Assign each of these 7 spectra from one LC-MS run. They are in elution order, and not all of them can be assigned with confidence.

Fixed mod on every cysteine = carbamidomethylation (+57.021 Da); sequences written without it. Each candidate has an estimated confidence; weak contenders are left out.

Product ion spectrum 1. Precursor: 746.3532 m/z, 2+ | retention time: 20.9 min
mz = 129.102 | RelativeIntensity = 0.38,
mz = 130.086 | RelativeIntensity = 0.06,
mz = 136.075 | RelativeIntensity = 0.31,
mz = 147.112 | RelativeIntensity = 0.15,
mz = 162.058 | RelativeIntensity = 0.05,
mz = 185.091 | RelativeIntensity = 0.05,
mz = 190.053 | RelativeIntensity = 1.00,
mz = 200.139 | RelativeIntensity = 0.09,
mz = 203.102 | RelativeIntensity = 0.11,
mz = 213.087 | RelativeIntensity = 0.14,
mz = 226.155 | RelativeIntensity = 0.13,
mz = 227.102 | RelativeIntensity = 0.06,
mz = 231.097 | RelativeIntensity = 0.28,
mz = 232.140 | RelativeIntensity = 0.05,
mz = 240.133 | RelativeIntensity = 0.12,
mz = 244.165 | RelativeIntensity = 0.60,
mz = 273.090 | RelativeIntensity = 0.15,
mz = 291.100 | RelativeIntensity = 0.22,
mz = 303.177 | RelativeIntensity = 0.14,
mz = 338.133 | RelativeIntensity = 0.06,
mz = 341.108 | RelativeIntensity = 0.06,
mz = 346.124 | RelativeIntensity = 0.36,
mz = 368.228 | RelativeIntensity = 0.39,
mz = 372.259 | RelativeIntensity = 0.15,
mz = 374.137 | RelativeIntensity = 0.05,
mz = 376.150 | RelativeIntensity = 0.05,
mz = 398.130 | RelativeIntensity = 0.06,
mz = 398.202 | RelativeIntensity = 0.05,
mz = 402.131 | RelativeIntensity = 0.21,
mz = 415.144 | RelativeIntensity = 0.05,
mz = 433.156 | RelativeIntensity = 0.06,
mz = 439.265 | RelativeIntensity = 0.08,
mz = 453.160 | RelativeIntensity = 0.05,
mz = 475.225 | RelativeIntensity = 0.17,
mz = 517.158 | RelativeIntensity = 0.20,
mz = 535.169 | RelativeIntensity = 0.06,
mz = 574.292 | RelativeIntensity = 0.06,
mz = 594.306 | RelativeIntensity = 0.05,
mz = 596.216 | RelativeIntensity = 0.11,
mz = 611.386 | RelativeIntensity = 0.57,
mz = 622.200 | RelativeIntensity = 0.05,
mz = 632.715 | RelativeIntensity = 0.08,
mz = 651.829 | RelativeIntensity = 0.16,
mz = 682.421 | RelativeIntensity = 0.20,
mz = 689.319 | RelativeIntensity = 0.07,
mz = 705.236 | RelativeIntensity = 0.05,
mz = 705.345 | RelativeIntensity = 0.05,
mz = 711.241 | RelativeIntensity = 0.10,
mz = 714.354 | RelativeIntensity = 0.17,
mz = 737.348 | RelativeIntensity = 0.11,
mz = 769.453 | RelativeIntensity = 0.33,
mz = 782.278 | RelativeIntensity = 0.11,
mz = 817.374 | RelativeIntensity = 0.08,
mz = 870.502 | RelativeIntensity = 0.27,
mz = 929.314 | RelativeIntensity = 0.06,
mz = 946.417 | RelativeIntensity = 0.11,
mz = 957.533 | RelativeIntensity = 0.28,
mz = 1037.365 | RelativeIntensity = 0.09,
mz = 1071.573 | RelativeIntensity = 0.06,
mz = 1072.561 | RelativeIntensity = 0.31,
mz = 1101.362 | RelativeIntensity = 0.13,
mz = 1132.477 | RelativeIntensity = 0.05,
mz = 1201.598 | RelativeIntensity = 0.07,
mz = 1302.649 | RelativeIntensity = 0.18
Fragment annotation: y1-H2O = 129.102; y1-NH3 = 130.086; y1 = 147.112; y2-H2O = 226.155; int(APA) = 240.133; y2 = 244.165; int(PAAK) = 368.228; y3 = 372.259; y6 = 611.386; y7 = 682.421; prec-CH4SO 2+ = 714.354; prec-H2O 2+ = 737.348; y8 = 769.453; y9 = 870.502; y10 = 957.533; y11 = 1071.573
Candidates, best first:
1) (+43.01)-M(+15.99)TENSTSAPAAKPK - 90%
Formula: C60H102N18O24S
Neutral mass: 1490.692 Da
Likely co-fragmented peptide: EGGDGEEQDVGDAGR (2+), giving y2 = 232.140; y3 = 303.177; y5 = 475.225; y6 = 574.292; y7 = 689.319; y8 = 817.374; y9 = 946.417; y11 = 1132.477

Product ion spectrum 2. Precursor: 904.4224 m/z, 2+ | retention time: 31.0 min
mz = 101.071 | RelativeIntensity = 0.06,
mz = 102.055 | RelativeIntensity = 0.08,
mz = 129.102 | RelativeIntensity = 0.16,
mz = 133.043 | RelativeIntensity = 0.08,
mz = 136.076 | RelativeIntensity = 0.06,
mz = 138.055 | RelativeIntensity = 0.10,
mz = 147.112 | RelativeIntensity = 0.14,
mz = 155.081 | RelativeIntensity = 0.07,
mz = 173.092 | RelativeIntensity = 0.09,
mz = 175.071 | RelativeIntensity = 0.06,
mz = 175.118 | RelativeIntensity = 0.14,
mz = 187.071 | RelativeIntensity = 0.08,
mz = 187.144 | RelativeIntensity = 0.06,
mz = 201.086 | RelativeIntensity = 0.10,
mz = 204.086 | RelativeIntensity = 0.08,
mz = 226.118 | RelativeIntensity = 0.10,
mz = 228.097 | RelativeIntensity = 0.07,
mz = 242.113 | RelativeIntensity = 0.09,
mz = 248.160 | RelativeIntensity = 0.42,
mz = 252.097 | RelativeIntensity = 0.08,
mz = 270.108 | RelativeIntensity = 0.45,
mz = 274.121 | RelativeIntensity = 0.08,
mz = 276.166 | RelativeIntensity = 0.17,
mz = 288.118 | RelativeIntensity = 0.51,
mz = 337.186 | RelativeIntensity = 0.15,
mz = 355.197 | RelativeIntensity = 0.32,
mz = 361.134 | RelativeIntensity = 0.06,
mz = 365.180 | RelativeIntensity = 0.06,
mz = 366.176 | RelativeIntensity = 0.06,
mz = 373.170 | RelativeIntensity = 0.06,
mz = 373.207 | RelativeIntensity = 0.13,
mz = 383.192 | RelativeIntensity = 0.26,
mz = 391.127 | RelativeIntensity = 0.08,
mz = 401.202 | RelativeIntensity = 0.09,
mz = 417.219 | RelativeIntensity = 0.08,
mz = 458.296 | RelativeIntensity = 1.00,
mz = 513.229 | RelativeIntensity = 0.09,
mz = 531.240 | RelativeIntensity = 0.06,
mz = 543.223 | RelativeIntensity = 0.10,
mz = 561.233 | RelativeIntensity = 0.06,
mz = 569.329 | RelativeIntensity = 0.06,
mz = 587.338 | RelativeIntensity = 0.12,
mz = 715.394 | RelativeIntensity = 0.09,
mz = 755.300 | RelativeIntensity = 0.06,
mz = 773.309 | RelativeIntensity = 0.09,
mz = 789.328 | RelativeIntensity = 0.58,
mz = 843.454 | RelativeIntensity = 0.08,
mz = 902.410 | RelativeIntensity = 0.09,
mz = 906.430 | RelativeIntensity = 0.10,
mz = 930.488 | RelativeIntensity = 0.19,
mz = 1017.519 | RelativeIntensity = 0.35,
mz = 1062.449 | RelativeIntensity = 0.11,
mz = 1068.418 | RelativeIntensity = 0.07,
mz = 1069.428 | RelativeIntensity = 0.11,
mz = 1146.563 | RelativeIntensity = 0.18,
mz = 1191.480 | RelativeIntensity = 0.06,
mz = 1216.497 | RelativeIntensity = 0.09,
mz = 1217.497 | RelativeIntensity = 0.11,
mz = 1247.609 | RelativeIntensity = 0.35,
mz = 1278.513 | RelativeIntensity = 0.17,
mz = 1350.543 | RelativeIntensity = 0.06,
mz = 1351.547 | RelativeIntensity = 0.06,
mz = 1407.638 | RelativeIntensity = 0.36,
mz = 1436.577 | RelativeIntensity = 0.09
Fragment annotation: Q immonium = 101.071; a1 = 102.055; y1-H2O = 129.102; C(cam) immonium = 133.043; y1 = 147.112; int(SS) = 175.071; b2 = 187.071; y2 = 248.160; b3-H2O = 270.108; int(IC) = 274.121; b3 = 288.118; a4 = 373.207; b4-H2O = 383.192; int(CTE) = 391.127; b4 = 401.202; y4 = 458.296; b5-H2O = 543.223; b5 = 561.233; y5-H2O = 569.329; y5 = 587.338; y6 = 715.394; b7-H2O = 773.309; y7 = 843.454; y8 = 930.488; y9 = 1017.519; y10 = 1146.563; y11 = 1247.609; b12 = 1350.543; b12 isotope = 1351.547; y12 = 1407.638
Candidates, best first:
1) EGTICTESSQQEPITK - 99%
Formula: C73H122N20O31S
Neutral mass: 1806.830 Da

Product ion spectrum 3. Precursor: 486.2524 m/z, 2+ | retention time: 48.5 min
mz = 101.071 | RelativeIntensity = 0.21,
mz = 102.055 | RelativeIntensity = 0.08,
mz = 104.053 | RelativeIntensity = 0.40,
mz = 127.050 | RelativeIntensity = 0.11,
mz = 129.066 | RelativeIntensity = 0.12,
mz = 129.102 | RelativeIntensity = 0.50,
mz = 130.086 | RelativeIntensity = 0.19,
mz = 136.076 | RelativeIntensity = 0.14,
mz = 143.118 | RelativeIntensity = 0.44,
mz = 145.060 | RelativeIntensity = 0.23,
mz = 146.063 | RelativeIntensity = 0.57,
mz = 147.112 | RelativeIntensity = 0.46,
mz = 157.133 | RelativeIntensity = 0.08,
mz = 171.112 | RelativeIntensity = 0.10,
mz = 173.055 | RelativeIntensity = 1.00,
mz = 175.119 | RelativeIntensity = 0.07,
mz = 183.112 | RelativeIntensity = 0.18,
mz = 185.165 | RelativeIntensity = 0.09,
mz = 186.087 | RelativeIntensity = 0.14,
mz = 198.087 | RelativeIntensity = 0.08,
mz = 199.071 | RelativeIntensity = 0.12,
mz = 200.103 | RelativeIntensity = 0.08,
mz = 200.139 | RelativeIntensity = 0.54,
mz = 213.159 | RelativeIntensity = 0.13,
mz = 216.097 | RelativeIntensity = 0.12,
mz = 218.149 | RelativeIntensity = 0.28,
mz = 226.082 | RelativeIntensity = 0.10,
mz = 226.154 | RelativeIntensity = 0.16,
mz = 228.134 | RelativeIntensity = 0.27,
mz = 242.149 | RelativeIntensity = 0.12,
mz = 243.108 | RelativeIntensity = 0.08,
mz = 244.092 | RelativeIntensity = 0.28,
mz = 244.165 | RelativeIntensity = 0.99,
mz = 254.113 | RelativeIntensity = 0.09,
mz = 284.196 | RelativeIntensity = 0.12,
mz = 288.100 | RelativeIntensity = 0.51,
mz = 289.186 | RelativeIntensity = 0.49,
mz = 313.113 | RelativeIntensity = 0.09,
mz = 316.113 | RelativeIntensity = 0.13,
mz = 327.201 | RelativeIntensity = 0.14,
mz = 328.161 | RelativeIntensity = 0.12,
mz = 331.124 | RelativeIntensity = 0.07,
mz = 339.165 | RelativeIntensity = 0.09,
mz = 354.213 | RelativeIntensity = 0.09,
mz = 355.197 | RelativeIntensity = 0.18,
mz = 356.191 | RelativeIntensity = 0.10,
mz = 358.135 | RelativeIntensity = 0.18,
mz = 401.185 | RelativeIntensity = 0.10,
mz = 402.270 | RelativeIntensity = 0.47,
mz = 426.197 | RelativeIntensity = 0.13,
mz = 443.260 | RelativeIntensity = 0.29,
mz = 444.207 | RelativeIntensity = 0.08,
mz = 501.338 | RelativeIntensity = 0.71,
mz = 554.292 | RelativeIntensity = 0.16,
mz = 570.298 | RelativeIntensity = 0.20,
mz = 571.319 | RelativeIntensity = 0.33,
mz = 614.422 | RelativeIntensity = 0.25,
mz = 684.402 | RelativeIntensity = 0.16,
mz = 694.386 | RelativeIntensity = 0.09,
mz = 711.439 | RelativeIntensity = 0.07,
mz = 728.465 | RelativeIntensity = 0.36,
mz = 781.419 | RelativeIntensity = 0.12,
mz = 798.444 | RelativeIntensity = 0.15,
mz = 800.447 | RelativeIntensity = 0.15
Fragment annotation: Q immonium = 101.071; M immonium = 104.053; y1-H2O = 129.102; y1-NH3 = 130.086; a1 = 146.063; y1 = 147.112; y2-H2O = 226.154; y2 = 244.165; b2 = 288.100; int(QAQ) = 328.161; y3-H2O = 354.213; y3-NH3 = 355.197; int(NLQ) = 356.191; b3 = 401.185; y4 = 443.260; y5-NH3 = 554.292; y5 = 571.319; y6 = 684.402; y7-NH3 = 781.419; y7 = 798.444
Candidates, best first:
1) (+42.01)-MNLQAQPK - 99%
Formula: C41H70N12O13S
Neutral mass: 970.490 Da

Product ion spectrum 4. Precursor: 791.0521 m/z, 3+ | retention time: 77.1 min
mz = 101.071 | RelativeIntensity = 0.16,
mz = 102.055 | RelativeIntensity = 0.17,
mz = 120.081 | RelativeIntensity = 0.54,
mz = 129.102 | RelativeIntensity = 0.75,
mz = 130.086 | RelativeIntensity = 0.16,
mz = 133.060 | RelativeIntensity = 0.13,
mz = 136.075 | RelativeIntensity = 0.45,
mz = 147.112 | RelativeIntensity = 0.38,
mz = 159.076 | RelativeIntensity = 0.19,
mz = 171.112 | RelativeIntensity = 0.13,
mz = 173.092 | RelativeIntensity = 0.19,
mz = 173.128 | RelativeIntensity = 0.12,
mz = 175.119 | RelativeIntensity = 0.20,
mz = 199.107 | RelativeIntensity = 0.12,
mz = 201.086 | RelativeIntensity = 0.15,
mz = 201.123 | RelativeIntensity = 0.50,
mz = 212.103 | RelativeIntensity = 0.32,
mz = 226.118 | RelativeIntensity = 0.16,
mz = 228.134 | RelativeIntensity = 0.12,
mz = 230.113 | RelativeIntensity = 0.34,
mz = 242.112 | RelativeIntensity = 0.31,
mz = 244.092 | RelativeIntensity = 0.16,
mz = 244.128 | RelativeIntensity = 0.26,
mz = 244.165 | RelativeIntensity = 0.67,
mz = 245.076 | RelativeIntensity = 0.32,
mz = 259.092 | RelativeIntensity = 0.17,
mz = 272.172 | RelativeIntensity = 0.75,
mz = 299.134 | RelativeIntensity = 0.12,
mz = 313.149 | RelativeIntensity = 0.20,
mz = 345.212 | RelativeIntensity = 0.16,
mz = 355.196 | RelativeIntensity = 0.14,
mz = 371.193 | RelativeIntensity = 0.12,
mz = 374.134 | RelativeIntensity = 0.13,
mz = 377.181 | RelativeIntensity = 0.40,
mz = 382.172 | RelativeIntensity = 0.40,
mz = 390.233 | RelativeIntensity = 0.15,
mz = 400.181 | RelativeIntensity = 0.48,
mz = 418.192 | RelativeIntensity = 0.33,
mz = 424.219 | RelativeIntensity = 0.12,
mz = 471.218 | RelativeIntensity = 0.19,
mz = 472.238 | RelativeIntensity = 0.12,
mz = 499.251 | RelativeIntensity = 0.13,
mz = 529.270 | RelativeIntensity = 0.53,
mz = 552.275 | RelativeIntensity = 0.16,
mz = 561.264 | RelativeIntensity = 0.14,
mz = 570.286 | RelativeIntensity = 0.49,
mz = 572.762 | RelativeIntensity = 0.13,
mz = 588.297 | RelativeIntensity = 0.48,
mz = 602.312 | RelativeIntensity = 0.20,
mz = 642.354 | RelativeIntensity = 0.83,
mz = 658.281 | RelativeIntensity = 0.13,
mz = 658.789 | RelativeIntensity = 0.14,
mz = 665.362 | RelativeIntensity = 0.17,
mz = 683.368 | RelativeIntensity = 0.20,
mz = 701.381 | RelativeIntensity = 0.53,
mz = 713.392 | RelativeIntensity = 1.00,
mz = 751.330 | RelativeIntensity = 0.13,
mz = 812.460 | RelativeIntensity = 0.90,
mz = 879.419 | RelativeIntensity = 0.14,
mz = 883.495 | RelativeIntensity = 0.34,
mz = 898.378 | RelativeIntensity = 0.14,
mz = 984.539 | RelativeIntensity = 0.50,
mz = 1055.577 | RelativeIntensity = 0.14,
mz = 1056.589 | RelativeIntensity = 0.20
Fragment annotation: Q immonium = 101.071; E immonium = 102.055; b2 = 159.076; y1 = 175.119; int(AAT-H2O) = 226.118; b3-H2O = 242.112; int(AAT) = 244.128; y2 = 272.172; b4-H2O = 313.149; int(LQE) = 371.193; b5-H2O = 400.181; b5 = 418.192; y4 = 529.270; y5 = 642.354; y6 = 713.392; y7 = 812.460; y8 = 883.495; y9 = 984.539; y10 = 1055.577; y10 isotope = 1056.589
Candidates, best first:
1) ASTASPCNNNINAATAVALQEPR selected as M+1 - 75%
Neutral mass: 2370.134 Da (M+1 peak)

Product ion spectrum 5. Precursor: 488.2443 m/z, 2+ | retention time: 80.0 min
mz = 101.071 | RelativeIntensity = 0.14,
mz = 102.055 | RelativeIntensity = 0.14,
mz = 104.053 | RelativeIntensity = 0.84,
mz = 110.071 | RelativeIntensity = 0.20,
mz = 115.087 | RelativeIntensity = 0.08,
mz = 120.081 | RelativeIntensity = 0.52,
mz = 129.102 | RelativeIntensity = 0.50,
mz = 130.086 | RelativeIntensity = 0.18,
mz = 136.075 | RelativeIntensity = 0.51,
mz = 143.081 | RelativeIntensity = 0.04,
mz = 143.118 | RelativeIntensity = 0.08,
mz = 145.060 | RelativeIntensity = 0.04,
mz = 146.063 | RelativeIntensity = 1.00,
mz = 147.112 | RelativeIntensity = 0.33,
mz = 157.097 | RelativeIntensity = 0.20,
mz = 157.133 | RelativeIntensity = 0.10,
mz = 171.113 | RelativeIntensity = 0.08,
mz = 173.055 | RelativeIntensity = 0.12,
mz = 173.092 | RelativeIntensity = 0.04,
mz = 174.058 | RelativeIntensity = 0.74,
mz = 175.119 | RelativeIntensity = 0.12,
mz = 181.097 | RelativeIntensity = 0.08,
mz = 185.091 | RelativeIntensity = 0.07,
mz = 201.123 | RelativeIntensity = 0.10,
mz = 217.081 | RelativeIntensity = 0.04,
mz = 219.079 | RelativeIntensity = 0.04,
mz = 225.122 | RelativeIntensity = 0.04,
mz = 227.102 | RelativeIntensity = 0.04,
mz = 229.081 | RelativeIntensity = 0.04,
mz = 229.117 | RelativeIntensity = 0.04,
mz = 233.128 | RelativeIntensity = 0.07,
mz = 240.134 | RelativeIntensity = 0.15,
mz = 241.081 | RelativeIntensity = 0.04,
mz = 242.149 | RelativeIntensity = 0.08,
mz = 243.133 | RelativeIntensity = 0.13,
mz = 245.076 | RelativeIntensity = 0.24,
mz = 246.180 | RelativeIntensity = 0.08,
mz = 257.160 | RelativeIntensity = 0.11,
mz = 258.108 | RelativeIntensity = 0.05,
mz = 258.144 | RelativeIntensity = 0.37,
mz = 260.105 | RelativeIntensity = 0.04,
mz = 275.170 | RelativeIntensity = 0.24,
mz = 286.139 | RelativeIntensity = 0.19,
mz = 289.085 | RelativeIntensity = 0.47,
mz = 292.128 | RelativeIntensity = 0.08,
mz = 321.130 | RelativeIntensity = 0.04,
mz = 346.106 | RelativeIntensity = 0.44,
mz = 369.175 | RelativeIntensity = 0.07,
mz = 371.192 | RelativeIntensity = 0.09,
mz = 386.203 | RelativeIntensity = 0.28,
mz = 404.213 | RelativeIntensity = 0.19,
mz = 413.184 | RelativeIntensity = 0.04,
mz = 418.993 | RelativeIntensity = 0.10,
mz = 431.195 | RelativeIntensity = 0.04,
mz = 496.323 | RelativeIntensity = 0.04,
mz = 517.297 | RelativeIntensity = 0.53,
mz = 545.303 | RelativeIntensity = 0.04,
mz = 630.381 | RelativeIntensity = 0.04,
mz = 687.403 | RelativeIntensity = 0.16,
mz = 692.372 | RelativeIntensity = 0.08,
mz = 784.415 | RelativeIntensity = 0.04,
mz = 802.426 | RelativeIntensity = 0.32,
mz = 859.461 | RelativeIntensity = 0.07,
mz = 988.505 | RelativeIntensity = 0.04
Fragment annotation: Q immonium = 101.071; E immonium = 102.055; M immonium = 104.053; y1-H2O = 129.102; y1-NH3 = 130.086; int(GI-CO) = 143.118; int(DG-CO) = 145.060; a1 = 146.063; y1 = 147.112; int(GI) = 171.113; int(DG) = 173.055; b1 = 174.058; int(IE-H2O) = 225.122; int(IE) = 243.133; y2-H2O = 257.160; int(EQ) = 258.108; y2-NH3 = 258.144; y2 = 275.170; int(DGI) = 286.139; b2 = 289.085; b3 = 346.106; int(IEQ) = 371.192; y3-H2O = 386.203; y3 = 404.213; y4 = 517.297; y5 = 630.381; y6 = 687.403; y7-H2O = 784.415; y7 = 802.426
Candidates, best first:
1) (+42.01)-MDGIIEQK - 99%
Formula: C41H70N10O15S
Neutral mass: 974.474 Da

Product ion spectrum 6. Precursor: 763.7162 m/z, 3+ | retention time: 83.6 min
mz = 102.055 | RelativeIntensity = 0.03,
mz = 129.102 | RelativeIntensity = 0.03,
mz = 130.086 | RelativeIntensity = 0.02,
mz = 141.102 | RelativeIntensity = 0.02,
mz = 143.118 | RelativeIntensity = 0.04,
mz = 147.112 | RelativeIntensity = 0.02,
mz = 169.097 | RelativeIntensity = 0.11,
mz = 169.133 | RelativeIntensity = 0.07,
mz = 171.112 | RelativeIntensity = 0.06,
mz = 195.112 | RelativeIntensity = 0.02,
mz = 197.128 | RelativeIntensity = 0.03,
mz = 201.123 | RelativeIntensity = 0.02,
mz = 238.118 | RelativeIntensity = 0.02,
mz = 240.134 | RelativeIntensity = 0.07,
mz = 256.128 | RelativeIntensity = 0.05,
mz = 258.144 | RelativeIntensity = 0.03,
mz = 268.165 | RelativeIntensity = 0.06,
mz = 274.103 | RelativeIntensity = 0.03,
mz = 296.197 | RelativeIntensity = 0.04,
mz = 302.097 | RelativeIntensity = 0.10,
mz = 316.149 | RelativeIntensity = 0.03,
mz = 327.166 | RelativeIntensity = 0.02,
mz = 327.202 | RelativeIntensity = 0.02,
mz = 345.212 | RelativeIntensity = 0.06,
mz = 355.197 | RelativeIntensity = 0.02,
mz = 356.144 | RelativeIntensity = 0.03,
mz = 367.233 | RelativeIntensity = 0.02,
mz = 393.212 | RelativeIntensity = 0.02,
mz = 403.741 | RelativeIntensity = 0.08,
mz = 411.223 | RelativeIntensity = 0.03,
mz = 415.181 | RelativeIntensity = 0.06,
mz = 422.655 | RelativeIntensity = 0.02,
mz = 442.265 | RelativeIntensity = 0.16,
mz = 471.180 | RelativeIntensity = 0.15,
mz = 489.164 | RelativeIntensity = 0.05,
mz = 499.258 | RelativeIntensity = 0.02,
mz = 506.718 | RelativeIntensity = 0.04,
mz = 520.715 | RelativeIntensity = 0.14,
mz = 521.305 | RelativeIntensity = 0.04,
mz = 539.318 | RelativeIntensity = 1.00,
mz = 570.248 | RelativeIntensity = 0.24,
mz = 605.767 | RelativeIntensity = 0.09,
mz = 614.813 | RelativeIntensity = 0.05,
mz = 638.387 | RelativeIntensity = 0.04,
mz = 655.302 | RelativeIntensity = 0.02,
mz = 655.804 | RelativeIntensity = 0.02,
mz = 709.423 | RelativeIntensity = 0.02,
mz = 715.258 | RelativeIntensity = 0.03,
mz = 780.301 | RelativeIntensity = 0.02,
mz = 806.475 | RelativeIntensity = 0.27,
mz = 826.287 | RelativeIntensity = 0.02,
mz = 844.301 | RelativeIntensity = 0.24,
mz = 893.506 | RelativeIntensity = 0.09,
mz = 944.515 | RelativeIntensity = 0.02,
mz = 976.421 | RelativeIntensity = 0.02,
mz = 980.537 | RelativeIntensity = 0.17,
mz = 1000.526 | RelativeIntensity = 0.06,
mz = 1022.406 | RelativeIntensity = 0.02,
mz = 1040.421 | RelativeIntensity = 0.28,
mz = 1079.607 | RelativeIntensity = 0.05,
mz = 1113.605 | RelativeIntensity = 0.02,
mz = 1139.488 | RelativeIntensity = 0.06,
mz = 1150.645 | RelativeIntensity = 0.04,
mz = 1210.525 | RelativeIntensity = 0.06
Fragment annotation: E immonium = 102.055; y1-H2O = 129.102; y1-NH3 = 130.086; int(PA-CO) = 141.102; int(VA-CO) = 143.118; y1 = 147.112; int(PA) = 169.097; int(PV-CO) = 169.133; int(VA) = 171.112; int(PP) = 195.112; int(PV) = 197.128; int(SPA-H2O) = 238.118; int(AVS-H2O) = 240.134; int(SPA) = 256.128; int(AVS) = 258.144; int(PAV) = 268.165; int(PVV) = 296.197; y3-H2O = 327.202; y3 = 345.212; int(SPAV) = 355.197; int(EPE) = 356.144; int(PVVA) = 367.233; int(PPPT) = 393.212; y8 2+ = 403.741; y4 = 442.265; b4 = 489.164; y5-H2O = 521.305; y5 = 539.318; y6 = 638.387; y7 = 709.423; b6 = 715.258; b7-CH4SO = 780.301; y8 = 806.475; b7-H2O = 826.287; b7 = 844.301; y9 = 893.506; b9-CH4SO = 976.421; y10 = 980.537; b9-H2O = 1022.406; b9 = 1040.421; y11 = 1079.607; b10 = 1139.488; y12 = 1150.645; b11 = 1210.525
Candidates, best first:
1) M(+15.99)PDEPEEPVVAVSSPAVPPPTK - 98%
Formula: C101H161N23O35S
Neutral mass: 2288.127 Da

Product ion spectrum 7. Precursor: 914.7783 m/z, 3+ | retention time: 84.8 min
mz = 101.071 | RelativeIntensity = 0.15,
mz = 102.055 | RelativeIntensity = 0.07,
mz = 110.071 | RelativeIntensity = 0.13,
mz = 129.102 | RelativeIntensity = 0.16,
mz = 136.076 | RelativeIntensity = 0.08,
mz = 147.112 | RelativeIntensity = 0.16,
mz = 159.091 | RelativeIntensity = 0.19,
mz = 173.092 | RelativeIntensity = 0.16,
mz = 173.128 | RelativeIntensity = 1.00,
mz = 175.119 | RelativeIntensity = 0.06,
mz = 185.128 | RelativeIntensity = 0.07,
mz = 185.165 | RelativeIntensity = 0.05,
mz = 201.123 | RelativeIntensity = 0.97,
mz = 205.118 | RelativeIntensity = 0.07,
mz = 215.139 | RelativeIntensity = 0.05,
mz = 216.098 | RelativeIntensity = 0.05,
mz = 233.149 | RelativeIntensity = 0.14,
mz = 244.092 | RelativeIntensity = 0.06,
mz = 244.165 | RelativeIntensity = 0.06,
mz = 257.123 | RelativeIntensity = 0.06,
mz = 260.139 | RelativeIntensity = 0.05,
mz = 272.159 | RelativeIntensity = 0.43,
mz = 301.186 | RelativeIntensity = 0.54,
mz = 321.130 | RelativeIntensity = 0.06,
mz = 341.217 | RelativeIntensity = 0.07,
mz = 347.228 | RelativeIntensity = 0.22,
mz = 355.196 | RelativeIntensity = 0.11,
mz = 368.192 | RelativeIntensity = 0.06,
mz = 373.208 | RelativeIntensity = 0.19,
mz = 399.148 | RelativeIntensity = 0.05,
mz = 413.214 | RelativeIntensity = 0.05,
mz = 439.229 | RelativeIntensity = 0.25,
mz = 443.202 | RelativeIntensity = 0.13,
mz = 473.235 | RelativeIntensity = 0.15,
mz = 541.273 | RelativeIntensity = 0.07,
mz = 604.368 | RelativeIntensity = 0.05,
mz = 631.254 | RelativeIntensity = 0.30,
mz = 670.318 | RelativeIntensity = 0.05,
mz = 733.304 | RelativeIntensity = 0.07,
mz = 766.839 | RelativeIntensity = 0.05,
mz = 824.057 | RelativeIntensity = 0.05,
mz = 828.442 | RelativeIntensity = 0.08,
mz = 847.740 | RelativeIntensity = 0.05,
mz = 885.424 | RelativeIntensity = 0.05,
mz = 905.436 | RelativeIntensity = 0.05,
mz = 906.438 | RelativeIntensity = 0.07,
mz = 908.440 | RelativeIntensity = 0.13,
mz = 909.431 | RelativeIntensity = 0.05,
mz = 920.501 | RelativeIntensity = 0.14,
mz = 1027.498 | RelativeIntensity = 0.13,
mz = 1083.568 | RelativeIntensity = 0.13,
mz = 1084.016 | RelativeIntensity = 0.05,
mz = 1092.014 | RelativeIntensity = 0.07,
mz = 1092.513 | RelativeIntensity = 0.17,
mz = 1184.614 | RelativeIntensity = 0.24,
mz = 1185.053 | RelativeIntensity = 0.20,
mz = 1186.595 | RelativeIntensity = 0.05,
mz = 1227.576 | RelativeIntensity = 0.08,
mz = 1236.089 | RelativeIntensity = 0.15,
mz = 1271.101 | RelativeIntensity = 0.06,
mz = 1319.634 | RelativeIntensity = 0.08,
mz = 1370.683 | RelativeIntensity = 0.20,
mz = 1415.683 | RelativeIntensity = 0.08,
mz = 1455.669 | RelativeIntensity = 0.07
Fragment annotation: Q immonium = 101.071; E immonium = 102.055; H immonium = 110.071; y1-H2O = 129.102; y1 = 147.112; W immonium = 159.091; int(AT) = 173.092; a2 = 173.128; int(LA) = 185.128; b2 = 201.123; int(TL) = 215.139; int(EN-CO) = 216.098; int(EN) = 244.092; y2 = 244.165; b3 = 272.159; y3 = 301.186; b4-H2O = 355.196; b4 = 373.208; y5 = 473.235; b5-H2O = 541.273; b6-H2O = 670.318; y21 3+ = 824.057; y8 = 828.442; y22 3+ = 847.740; prec-H2O 3+ = 908.440; y18 2+ = 1027.498; y19 2+ = 1092.014; y19 2+ isotope = 1092.513; y20 2+ = 1185.053; y22 2+ = 1271.101
Candidates, best first:
1) SLATWENENKIHCTQTLLEGDGPK selected as M+1 - 90%
Formula: C117H185N33O41S
Neutral mass: 2741.313 Da (M+1 peak)

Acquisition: This one is from Homo sapiens. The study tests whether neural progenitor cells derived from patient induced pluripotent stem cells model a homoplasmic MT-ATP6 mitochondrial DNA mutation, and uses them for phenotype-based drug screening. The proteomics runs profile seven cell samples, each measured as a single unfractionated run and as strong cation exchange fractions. Experimental condition: method: strong cation exchange fractionation; extract: strong cation exchange peptide fraction; fraction: SCX fraction 2. Digestion enzyme: trypsin. MS/MS fragmentation: HCD.